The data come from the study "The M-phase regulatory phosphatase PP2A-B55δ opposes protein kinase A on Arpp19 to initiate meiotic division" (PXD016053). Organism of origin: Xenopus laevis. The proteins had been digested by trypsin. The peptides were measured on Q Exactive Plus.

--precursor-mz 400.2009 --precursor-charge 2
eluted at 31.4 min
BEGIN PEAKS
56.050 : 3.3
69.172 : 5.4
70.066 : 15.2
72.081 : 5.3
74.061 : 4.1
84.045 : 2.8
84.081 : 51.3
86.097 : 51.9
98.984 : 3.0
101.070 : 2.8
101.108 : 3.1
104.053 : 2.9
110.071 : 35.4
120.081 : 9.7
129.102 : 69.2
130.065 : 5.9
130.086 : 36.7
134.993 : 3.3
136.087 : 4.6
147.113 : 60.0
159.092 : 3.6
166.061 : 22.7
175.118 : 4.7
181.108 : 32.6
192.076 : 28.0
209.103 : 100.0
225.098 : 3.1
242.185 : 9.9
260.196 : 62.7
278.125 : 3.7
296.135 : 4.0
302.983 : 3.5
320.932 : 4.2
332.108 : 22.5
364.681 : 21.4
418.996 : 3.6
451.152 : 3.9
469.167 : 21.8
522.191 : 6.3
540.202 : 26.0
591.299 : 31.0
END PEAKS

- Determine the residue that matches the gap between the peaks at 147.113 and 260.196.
  The spacing comes out at 113.083. That corresponds to leucine or isoleucine (L/I), residue mass 113.084.

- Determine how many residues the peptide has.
  7 residues long.

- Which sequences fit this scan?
  #1 AHSEDLK, 98%

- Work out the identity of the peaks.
  y1 at 147.113, y2 at 260.196, y5 at 591.299, y6^2 at 364.681, b2 at 209.103, b3 at 296.135, b5 at 540.202, y1-H2O at 129.102, y1-NH3 at 130.086, y2-H2O at 242.185, b3-H2O at 278.125, b5-H2O at 522.191, a2 at 181.108, internal-HS at 225.098, internal-SED at 332.108, internal-HSED at 469.167, immonium E-H2O at 84.045, immonium K-NH3 at 84.081, immonium L/I at 86.097, immonium K at 101.108, immonium H at 110.071